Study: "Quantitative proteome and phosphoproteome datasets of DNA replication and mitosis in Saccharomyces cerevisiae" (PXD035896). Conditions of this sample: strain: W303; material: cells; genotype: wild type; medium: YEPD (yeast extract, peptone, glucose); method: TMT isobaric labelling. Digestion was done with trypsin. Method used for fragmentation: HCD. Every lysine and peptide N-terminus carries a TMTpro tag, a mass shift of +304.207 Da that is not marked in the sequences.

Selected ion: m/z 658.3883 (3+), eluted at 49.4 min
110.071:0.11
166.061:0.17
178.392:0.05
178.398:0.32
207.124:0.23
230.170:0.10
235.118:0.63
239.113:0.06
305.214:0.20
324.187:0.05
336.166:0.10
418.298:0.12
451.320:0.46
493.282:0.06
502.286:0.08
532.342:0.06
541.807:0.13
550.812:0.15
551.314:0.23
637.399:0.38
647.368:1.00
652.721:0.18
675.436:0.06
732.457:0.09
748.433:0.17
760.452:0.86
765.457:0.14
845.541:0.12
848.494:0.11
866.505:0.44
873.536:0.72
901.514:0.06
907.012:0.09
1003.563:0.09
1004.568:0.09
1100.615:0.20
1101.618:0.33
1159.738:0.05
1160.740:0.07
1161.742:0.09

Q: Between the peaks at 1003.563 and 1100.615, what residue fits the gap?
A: Measured gap 97.052 versus residue mass 97.053: a match to proline (P).

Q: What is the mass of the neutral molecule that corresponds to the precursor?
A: 1972.143 Da, i.e. (m/z − 1.00728) × 3.

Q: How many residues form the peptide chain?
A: 11 residues.

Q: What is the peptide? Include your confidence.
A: LNDLIPHTQWK
Confidence: 0.99
Alternatives: none

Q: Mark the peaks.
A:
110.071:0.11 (imm(H))
166.061:0.17 (?)
178.392:0.05 (?)
178.398:0.32 (?)
207.124:0.23 (int PH-28)
230.170:0.10 (?)
235.118:0.63 (int PH)
239.113:0.06 (int HT)
305.214:0.20 (intact tag)
324.187:0.05 (?)
336.166:0.10 (int PHT)
418.298:0.12 (b1)
451.320:0.46 (y1)
493.282:0.06 (y5-18^2+)
502.286:0.08 (y5^2+)
532.342:0.06 (b2)
541.807:0.13 (y6-18^2+)
550.812:0.15 (y6^2+)
551.314:0.23 (?)
637.399:0.38 (y2)
647.368:1.00 (b3)
652.721:0.18 (?)
675.436:0.06 (?)
732.457:0.09 (a4)
748.433:0.17 (y3-17)
760.452:0.86 (b4)
765.457:0.14 (y3)
845.541:0.12 (a5)
848.494:0.11 (y4-18)
866.505:0.44 (y4)
873.536:0.72 (b5)
901.514:0.06 (?)
907.012:0.09 (?)
1003.563:0.09 (y5)
1004.568:0.09 (y5 13C)
1100.615:0.20 (y6)
1101.618:0.33 (?)
1159.738:0.05 (?)
1160.740:0.07 (?)
1161.742:0.09 (?)